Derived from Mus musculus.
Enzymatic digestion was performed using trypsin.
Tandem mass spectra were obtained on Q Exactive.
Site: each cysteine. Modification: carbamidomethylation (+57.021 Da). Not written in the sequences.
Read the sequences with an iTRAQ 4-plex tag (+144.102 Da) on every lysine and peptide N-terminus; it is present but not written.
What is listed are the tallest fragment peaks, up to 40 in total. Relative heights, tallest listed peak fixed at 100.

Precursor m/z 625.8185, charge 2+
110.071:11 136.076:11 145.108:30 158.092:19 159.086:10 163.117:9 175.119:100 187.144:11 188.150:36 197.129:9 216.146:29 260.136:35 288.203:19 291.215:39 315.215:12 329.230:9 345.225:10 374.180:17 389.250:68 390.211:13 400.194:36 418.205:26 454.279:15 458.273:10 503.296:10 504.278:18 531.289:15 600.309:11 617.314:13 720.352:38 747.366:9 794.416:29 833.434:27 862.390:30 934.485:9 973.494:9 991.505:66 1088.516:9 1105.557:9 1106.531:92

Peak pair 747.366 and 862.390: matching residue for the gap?
The difference is 115.024, which corresponds to aspartate (D), residue mass 115.027.

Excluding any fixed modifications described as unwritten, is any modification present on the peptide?
Negative.

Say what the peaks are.
145.108: tag ion
158.092: y1-17
175.119: y1
260.136: b1
288.203: y2
389.250: y3
390.211: a3
400.194: b3-18
418.205: b3
503.296: a4
504.278: y4
531.289: b4
600.309: b5-18
720.352: y6
747.366: b6
833.434: y7
862.390: b7
934.485: y8
973.494: y9-18
991.505: y9

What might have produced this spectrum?
DGTISEDTIR (99%)

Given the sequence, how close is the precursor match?
Theoretical m/z 625.8209; mass error -3.8 ppm.

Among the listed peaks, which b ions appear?
b1, b3, b4, b6 and b7.